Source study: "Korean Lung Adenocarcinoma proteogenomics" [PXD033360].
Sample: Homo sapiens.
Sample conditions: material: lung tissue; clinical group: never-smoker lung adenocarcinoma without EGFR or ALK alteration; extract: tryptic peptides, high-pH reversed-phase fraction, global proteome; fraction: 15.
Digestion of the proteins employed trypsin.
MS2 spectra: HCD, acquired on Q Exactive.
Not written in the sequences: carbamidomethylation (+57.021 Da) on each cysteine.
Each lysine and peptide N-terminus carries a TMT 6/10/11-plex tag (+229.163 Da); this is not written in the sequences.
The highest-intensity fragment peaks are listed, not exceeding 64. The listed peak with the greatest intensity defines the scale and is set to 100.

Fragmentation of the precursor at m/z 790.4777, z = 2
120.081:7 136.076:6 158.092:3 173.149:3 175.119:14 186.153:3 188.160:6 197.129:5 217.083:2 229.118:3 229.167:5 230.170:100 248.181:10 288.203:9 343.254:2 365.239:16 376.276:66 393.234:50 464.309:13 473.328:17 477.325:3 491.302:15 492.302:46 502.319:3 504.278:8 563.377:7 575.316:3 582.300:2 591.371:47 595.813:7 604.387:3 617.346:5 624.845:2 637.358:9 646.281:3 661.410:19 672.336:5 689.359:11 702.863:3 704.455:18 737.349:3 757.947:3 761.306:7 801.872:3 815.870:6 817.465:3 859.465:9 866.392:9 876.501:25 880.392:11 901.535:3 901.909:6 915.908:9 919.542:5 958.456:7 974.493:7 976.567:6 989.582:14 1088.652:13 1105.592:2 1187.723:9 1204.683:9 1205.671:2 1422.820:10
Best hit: YVVISQGLDK - firm
PTMs: only the fixed ones | Formula: C67[13C]8H124N14[15N]2O20 | Protein's organism: Homo sapiens | Precursor neutral mass: 1578.941 Da | Order taken from the database: S5-Q6
Fragment assignments: 136.08 (Imm-Y), 229.12 (LD internal), 230.17 (intact tag), 365.24 (a1), 376.28 (y1), 393.23 (b1), 464.31 (a2), 491.30 (y2), 492.30 (b2), 563.38 (a3), 591.37 (b3), 604.39 (y3), 661.41 (y4), 704.46 (b4), 859.47 (y6-NH3), 876.50 (y6), 901.54 (b6-H2O), 919.54 (b6), 976.57 (b7), 989.58 (y7), 1088.65 (y8), 1187.72 (y9), 1204.68 (b9)